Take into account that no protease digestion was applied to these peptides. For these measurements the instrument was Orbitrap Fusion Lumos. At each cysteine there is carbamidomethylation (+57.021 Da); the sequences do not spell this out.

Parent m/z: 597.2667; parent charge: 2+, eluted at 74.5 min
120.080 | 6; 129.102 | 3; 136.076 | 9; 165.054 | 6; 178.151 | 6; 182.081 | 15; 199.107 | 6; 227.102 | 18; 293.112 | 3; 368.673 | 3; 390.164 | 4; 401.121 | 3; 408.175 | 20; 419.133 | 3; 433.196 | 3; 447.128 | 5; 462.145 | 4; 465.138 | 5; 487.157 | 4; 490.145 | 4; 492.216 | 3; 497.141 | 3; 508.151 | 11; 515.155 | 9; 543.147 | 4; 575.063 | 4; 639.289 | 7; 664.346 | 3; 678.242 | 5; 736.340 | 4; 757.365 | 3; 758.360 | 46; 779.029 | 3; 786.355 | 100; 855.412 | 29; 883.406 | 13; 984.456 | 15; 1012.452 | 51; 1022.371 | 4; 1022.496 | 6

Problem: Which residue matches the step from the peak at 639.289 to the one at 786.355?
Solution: That is a gap of 147.066, so it matches phenylalanine (F) (residue mass 147.068).

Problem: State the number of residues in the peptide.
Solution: The peptide is 9 residues long.

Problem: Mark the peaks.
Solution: 182.08 y1 +Y, 408.18 y3 +PE, 492.22 b4, 639.29 b5 +F, 786.36 b6 +F, 883.41 b7 +P, 1012.45 b8 +E, 293.11 y2-H2O, 390.16 y3-H2O, 758.36 a6, 855.41 a7, 984.46 a8, 199.11 PE-CO internal, 227.10 PE internal, 120.08 immonium F, 136.08 immonium Y

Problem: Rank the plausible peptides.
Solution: GYRDFFPEY (confident)

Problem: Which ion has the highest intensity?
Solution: What appears at m/z 786.355 is b6, namely the first 6 residues (GYRDFF), charge 1+.

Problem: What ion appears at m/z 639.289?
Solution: The identity of the m/z 639.289 peak is b5: the first 5 residues (GYRDF), charge 1+.